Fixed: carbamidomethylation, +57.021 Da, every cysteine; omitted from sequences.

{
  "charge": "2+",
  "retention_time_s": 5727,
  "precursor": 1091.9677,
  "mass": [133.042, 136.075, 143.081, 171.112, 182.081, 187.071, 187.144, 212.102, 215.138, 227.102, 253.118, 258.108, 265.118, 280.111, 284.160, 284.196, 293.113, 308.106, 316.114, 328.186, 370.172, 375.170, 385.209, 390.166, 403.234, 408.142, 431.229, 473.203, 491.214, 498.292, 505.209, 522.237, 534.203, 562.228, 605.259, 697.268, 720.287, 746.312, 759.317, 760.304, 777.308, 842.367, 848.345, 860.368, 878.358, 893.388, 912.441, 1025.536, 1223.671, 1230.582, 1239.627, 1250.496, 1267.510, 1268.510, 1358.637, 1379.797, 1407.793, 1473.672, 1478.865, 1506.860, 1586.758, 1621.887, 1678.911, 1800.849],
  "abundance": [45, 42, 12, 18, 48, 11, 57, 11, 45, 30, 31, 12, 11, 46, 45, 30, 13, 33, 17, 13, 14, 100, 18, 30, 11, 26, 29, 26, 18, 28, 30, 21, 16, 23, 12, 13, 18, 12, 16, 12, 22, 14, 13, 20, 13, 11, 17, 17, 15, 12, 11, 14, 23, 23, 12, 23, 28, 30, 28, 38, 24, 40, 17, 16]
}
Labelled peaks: 182.081 (y1) | 253.118 (y2) | 215.138 (b2) | 375.170 (b3) | 522.237 (b4) | 893.388 (b7-H2O) | 187.144 (a2) | 258.108 (int(DAA)) | 316.114 (int(EDA)) | 370.172 (int(TGPN)) | 390.166 (int(PEY)) | 408.142 (int(YED)) | 491.214 (int(PEYT)) | 534.203 (int(CFPE)) | 605.259 (int(PNTYE)) | 720.287 (int(PNTYED)) | 133.042 (immonium C(cam)) | 136.075 (immonium Y)
Putative peptide: TICFPEYTGPNTYEDAAAY
Probability: 90%
Next best: n/a
Calculated monoisotopic mass: 2181.9201 Da; Error: +0.3 ppm; Backbone bonds with an ion: 5 of 18; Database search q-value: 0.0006; Organism: Homo sapiens; Measured neutral mass: 2181.921 Da

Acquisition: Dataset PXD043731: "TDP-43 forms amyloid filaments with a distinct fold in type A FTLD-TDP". Source species: Homo sapiens. Cleaved with chymotrypsin. Spectra were recorded on Orbitrap Eclipse using HCD fragmentation.